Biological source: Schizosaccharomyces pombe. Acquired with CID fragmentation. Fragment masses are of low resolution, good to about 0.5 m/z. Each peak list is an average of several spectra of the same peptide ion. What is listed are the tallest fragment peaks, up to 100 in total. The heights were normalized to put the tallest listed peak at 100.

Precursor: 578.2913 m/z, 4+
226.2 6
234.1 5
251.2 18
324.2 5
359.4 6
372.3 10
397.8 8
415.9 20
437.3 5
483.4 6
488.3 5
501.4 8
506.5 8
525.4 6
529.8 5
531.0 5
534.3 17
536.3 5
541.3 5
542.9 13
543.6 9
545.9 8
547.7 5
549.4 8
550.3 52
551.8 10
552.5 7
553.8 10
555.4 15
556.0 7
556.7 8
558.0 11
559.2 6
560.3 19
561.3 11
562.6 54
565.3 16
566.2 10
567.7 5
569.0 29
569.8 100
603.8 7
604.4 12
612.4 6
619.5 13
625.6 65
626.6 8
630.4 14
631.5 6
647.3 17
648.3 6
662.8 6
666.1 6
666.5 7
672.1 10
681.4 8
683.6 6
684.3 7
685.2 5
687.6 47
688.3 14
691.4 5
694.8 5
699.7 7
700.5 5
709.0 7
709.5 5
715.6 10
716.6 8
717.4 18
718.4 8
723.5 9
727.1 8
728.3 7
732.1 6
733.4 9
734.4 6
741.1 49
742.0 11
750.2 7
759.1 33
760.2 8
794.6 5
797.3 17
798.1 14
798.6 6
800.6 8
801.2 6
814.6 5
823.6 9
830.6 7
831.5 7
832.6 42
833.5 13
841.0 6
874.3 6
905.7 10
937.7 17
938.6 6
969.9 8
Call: IHGEPLFSSHM[Oxidation]LDLSEEPKK
Posterior probability: 99%
Could also be: none
Modifications: oxidation on M11 | Molecular formula: C102H160N26O33S | Calculated mass: 2309.1362 Da | Share of listed intensity explained: 37% | Bonds covered: 13 of 19 | Source protein: Fructose-bisphosphate aldolase (fba1, P36580) | Position in protein: 131-150 | Order not shown by the fragments: G3-E4, H10-D13, P18-K20
Identified fragments: y16^3+ (625.6), b13^2+ (741.1), y18^3+ (687.6), y14^2+ (832.6), y13^2+ (759.1), y7^2+ (415.9), b2 (251.2), y6 (717.4), b5 (534.3), y16^2+ (937.7), b6 or b17^3+ (647.3), y5 (630.4), y12^2+ (715.6), b16^2+ (905.7), y3 (372.3), y11^2+ (672.1), y19^3+ (733.4), y14-H2O^2+ (823.6), b7^2+ (397.8), b17^2+ (969.9), y6 13C (718.4), y4 (501.4), y5-H2O (612.4), y5 13C (631.5), b15^2+ (841.0), b4 (437.3)